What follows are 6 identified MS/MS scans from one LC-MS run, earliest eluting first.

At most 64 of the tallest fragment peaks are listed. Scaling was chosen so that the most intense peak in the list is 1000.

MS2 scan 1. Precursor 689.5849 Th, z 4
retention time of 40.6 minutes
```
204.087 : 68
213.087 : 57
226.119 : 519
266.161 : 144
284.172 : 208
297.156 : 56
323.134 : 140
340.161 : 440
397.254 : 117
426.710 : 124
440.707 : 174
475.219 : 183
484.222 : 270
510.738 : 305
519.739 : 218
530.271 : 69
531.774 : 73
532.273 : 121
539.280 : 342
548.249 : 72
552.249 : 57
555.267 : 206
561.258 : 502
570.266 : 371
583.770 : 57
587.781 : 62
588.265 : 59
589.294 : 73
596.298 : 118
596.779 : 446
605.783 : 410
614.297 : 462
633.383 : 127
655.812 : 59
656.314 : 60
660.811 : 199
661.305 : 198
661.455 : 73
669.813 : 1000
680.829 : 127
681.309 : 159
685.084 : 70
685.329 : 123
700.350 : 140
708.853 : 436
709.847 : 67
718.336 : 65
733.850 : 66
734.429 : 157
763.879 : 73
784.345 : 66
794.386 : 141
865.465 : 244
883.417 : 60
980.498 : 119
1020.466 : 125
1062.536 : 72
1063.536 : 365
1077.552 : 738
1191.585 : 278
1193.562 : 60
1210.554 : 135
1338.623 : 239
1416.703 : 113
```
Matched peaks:
213.09 int. PD
226.12 int. QP
266.16 y2-H2O
284.17 y2
297.16 int. AQP
340.16 int. PQN
397.25 y3
440.71 b8++
475.22 b9-H2O++
484.22 b9++
510.74 b10-H2O++
519.74 b10++
530.27 y9-H2O++
539.28 y9++
555.27 b5
561.26 b11-H2O++
570.27 b11++
587.78 y10-NH3++
596.30 y10++
596.78 b12-H2O++
605.78 b12++
633.38 y5
660.81 b13-H2O++
661.31 b13-NH3++
669.81 b13++
685.08 precursor-NH3++++
685.33 precursor-NH3++++ isotope
700.35 y12-NH3++
708.85 y12++
718.34 b14++
734.43 y6
763.88 y13-H2O++
865.47 y7
980.50 y8
1020.47 b10-H2O
1077.55 y9
1191.59 y10
1210.55 b12
1338.62 b13
1416.70 y12
Candidate: GNFHVSTHSATAQPQNPDMTHVIHK selected as M+1 (90%)
Calculated monoisotopic mass: 2753.3092 Da; Share of listed intensity explained: 78%; Protein match: Endoplasmic reticulum-Golgi intermediate compartment protein 1 (ERGIC1, Q969X5); Protein positions: 128-152; Precursor neutral mass: 2754.310 Da (M+1 peak)

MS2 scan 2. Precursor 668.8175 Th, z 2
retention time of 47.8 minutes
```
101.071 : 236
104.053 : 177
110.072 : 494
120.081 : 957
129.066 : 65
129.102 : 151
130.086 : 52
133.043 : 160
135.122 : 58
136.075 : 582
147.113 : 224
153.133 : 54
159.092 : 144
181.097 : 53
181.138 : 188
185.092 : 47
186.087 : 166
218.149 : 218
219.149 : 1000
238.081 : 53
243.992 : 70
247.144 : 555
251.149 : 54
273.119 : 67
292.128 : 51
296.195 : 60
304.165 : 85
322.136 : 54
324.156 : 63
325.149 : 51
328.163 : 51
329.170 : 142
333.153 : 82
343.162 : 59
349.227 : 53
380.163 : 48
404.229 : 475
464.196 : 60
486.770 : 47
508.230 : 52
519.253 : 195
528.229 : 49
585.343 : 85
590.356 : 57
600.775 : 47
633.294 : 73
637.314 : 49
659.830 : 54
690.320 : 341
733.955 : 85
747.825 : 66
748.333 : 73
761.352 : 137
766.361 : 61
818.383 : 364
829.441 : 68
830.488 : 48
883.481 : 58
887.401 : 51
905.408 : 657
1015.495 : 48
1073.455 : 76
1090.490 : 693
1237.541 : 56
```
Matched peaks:
101.07 immonium Q
120.08 immonium F
129.07 int. GA
129.10 y1-H2O
130.09 y1-NH3
147.11 y1
159.09 immonium W
186.09 int. GQ
218.15 y2
219.15 a2
247.14 b2
273.12 int. GQS
304.17 b3
333.15 int. FGQ
404.23 y3
508.23 y10-H2O++
519.25 b5
633.29 y5
690.32 y6
761.35 y7
818.38 b9
887.40 y9-H2O
905.41 y9
1073.46 y11-NH3
1090.49 y11
Candidate: VFGQSGAGNN(deam)WAK (95%)
Calculated monoisotopic mass: 1335.6208 Da; Share of listed intensity explained: 66%; Precursor neutral mass: 1335.620 Da

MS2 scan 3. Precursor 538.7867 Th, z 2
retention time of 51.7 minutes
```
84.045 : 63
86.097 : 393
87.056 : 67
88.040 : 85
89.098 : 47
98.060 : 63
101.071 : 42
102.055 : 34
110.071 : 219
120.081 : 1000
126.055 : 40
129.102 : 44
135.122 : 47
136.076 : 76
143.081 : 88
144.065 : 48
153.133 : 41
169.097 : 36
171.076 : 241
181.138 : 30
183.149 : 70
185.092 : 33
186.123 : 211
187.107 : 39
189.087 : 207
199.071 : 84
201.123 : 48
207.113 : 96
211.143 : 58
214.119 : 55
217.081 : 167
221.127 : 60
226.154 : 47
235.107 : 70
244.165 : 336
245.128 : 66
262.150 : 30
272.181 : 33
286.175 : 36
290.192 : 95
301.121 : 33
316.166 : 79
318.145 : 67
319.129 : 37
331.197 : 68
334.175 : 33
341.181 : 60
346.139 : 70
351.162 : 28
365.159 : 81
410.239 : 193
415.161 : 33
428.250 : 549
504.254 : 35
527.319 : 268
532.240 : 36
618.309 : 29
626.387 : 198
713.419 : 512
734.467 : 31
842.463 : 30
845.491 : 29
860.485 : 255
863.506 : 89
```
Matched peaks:
88.04 a1
120.08 immonium F
129.10 y1-H2O
169.10 int. SV-H2O
185.09 int. PS
187.11 int. SV
189.09 a2
199.07 b2-H2O
207.11 int. FS-CO
217.08 b2
226.15 y2-H2O
235.11 int. FS
244.17 y2
286.18 int. SVV
316.17 int. FSV-H2O
331.20 y3
334.18 int. FSV
346.14 b3-H2O
410.24 y4-H2O
428.25 y4
527.32 y5
532.24 b5-H2O
626.39 y6
713.42 y7
860.49 y8
Candidate: N(deam)TFSVVPSPK (99%)
Calculated monoisotopic mass: 1075.5550 Da; Share of listed intensity explained: 61%; Precursor neutral mass: 1075.559 Da

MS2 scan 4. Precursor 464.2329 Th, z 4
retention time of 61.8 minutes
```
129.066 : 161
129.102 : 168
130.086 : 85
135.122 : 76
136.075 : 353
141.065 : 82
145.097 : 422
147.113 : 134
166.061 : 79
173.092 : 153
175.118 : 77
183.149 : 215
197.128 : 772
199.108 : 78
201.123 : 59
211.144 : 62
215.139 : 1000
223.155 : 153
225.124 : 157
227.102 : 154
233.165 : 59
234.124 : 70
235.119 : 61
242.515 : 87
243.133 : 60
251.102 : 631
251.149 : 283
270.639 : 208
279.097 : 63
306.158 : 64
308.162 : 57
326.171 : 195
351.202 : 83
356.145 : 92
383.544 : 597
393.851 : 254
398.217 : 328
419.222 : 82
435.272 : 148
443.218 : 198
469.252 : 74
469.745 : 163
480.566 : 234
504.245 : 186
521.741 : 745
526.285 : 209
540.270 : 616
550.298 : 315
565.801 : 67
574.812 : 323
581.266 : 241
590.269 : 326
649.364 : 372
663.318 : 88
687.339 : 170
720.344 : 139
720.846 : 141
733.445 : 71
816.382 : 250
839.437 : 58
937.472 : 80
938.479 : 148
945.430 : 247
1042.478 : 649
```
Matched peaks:
145.10 int. TA-CO
173.09 int. TA
175.12 y1
199.11 int. PE-CO
215.14 a2
223.16 int. LH-CO
225.12 b2-H2O
227.10 int. PE
235.12 int. HP
243.13 b2
251.15 int. LH
270.64 y4++
306.16 y2
326.17 b3-H2O
356.15 int. PEE
393.85 y9+++
398.22 int. FLH
443.22 y3
469.25 int. AFLH
480.57 y11+++
504.25 y12+++
521.74 y8++
540.27 y4
581.27 y9-H2O++
590.27 y9++
687.34 y5
720.34 y11++
720.85 y11++ isotope
816.38 y6
945.43 y7
1042.48 y8
Candidate: ELTAFLHPEEFPHMR (99%)
Calculated monoisotopic mass: 1852.8930 Da; Share of listed intensity explained: 57%; Protein match: Reticulocalbin-3 (RCN3, Q96D15); Protein positions: 187-201; Precursor neutral mass: 1852.902 Da

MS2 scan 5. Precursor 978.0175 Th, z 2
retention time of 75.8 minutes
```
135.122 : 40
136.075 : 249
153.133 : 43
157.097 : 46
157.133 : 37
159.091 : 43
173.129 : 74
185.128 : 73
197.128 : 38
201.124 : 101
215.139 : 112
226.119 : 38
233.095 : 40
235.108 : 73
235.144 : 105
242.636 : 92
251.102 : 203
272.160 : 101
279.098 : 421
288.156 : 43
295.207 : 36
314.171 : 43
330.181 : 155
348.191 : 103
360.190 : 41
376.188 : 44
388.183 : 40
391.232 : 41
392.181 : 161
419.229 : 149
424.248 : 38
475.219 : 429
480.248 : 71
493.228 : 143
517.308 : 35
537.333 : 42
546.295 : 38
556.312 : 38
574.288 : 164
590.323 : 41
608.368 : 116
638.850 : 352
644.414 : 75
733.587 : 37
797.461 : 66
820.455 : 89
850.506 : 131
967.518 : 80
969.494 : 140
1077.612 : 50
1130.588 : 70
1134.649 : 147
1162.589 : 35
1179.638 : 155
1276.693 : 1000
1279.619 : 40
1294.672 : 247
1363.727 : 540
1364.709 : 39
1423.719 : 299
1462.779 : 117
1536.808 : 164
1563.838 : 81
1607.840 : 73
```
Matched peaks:
136.08 immonium Y
173.13 int. TV-CO
197.13 int. LT-H2O
201.12 int. TV
215.14 int. LT
251.10 a2
279.10 b2
288.16 int. TVS
392.18 b3
475.22 b4-H2O
493.23 b4
556.31 y4
574.29 b5-H2O
590.32 y10++
638.85 y11++
797.46 y6
969.49 y8
1179.64 y10
1276.69 y11
1363.73 y12
1462.78 y13
1563.84 y14
Candidate: DYLTVSPPIGDLQVFYK (99%)
Calculated monoisotopic mass: 1954.0088 Da; Share of listed intensity explained: 59%; Protein match: Arginine--tRNA ligase, cytoplasmic (RARS1, P54136); Protein positions: 258-274; Precursor neutral mass: 1954.020 Da

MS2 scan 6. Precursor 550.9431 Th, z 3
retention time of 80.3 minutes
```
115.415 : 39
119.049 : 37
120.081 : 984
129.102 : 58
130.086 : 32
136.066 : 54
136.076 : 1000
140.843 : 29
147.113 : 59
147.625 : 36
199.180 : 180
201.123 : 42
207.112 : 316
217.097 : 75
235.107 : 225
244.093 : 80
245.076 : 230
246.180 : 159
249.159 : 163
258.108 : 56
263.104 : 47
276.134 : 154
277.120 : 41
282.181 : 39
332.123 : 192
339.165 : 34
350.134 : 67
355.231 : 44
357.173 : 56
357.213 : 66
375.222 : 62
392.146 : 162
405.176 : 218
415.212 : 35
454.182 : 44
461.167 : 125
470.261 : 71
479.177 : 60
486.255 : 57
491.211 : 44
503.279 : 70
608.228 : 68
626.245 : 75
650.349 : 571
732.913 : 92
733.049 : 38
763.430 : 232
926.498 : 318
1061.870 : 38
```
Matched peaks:
120.08 immonium F
129.10 y1-H2O
130.09 y1-NH3
136.08 immonium Y
147.11 y1
207.11 a2
217.10 b2-H2O
235.11 b2
245.08 int. DE
246.18 y2
258.11 int. QE
263.10 int. FD
276.13 int. FQ
277.12 int. EF
332.12 b3-H2O
350.13 b3
357.21 y3-H2O
375.22 y3
392.15 int. FDE
405.18 int. FQE
461.17 b4-H2O
479.18 b4
486.26 y4-NH3
491.21 int. DEFV
503.28 y4
608.23 b5-H2O
626.25 b5
650.35 y5
763.43 y6
926.50 y7
Candidate: SFDEFVYIFQEVK (99%)
Calculated monoisotopic mass: 1649.7977 Da; Share of listed intensity explained: 84%; Protein match: Plastin-3 (PLS3, P13797); Protein positions: 73-85; Precursor neutral mass: 1649.807 Da

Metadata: Species: Homo sapiens. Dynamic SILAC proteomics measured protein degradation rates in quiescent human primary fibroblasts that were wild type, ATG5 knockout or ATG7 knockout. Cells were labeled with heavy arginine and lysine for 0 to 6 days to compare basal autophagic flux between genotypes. Sample details: strain: HCA2-hTert; material: primary fibroblasts; genotype: ATG7 knockout; treatment: heavy SILAC labeling (13C6 Arg, 13C6 Lys); time: 6 days of labeling; medium: SILAC MEM with 15% dialyzed FBS; setting: confluent quiescent culture. Precursor fragmentation: HCD.